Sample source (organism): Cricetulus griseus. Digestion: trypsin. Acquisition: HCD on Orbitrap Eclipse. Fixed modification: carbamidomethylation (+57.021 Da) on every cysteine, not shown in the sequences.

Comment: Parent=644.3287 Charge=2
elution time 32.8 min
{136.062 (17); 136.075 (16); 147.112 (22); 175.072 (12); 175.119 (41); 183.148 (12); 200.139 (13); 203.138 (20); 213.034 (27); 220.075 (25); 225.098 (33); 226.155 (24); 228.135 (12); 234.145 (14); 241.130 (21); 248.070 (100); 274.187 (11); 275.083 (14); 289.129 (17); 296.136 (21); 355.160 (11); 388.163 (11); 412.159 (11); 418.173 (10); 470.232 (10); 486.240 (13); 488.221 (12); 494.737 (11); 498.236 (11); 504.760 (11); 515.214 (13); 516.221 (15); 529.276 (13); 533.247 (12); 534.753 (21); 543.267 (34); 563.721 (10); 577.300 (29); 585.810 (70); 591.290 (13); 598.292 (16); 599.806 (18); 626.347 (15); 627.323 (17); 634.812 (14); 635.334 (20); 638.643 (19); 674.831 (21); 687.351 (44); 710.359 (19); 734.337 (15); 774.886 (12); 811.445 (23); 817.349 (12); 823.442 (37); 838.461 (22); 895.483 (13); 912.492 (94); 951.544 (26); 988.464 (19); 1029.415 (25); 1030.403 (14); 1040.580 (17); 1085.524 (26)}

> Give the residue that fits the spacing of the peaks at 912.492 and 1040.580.
Here the gap is 128.088, a match for lysine (K) with its residue mass of 128.095.

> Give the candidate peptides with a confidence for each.
SCKPKPICNLA
Confidence: 99%

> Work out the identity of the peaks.
203.138 y2; 687.351 y6; 912.492 y8; 1040.580 y9; 248.070 b2; 811.445 b7; 486.240 b8^2; 1085.524 b9; 543.267 b9^2; 599.806 b10^2; 895.483 y8-NH3; 534.753 b9-NH3^2; 591.290 b10-NH3^2; 220.075 a2; 635.334 precursor-H2O^2; 388.163 internal ICN; 710.359 internal PKPICN

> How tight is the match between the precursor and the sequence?
The error is -3.6 ppm, given a calculated m/z of 644.3310.